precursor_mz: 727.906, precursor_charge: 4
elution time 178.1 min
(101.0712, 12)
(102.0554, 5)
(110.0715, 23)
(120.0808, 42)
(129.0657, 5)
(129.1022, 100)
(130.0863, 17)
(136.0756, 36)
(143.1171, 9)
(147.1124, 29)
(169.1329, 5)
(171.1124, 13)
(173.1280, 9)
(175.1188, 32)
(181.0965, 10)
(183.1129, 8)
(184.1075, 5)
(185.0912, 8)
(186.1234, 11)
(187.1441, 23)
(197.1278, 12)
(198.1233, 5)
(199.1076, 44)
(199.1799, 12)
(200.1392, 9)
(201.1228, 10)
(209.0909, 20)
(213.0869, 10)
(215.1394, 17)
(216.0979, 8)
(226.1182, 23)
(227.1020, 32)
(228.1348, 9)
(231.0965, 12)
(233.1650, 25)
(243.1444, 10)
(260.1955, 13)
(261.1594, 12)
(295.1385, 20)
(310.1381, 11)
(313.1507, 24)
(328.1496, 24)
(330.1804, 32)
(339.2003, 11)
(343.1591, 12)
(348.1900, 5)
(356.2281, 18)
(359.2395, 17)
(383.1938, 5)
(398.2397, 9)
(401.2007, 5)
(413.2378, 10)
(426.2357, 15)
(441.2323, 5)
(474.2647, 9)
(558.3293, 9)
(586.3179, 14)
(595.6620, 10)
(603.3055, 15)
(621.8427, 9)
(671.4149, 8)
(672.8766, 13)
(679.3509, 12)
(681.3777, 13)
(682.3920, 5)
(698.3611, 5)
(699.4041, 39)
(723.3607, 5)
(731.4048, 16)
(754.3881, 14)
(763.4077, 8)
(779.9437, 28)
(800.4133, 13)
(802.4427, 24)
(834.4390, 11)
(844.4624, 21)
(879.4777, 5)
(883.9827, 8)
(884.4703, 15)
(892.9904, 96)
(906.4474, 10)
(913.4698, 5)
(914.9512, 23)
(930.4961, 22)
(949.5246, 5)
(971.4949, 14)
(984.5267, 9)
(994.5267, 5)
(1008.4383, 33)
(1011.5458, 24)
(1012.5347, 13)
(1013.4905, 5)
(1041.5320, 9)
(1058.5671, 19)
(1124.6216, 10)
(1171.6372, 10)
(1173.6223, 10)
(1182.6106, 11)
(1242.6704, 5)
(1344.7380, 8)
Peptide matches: {"GKGLTEIPTNLPETITEIRLEQNTIK": "90%"}
Mods: none
Calculated monoisotopic mass: 2907.5917 Da
Intensity explained: 41%
Protein's organism: Homo sapiens
Precursor neutral mass: 2907.595 Da
Order not shown by the fragments: G1-K2, T5-E6, P8-N10, T14-I15, T16-T24
Peak assignments:
147.1124,y1
260.1955,y2
1344.7380,y11
672.8766,y11++
779.9437,y13++
844.4624,y14++
892.9904,y15++
595.6620,y15+++
949.5246,y16++
186.1234,b2
243.1444,b3
356.2281,b4
586.3179,b6
699.4041,b7
1011.5458,b10
1124.6216,b11
129.1022,y1-H2O
130.0863,y1-NH3
883.9827,y15-H2O++
884.4703,y15-NH3++
226.1182,b3-NH3
339.2003,b4-NH3
994.5267,b10-NH3
295.1385,int(PTN-H2O)
310.1381,int(PET-H2O)
313.1507,int(PTN)
328.1496,int(PET)
401.2007,int(GLTE)
426.2357,int(IPTN)
441.2323,int(TEIP)
101.0712,imm(Q)
102.0554,imm(E)

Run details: The sample analysed here came from Homo sapiens. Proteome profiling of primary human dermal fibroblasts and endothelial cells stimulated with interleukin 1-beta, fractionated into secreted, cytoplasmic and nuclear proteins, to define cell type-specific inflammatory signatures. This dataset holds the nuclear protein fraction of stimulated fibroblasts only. Sample details: material: fibroblast cells; treatment: interleukin 1-beta; extract: nuclear protein fraction; method: data-dependent LC-MS/MS, Q Exactive, label-free. Proteins were digested with trypsin. How were the ions fragmented? By HCD.